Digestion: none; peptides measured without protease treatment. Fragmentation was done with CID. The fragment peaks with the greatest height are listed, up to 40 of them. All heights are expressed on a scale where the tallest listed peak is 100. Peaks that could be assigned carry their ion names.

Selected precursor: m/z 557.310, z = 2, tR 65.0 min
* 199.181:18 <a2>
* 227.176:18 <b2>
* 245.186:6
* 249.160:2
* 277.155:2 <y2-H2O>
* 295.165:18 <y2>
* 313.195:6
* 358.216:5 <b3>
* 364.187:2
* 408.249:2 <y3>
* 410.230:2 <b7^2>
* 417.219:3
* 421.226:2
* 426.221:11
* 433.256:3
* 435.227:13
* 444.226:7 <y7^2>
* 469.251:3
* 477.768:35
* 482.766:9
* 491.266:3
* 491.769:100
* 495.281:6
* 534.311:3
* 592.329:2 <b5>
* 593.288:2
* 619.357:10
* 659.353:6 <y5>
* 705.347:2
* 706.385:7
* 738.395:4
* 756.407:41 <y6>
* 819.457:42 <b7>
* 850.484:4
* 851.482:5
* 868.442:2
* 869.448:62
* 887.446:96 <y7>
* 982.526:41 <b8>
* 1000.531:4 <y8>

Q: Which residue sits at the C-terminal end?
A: L/I (leucine or isoleucine).

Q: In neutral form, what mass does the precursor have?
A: It is 1112.605 Da, since (m/z − 1.00728) × 2 gives that value.

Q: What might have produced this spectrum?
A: IIMPHNIYL
Assignment confidence: 99%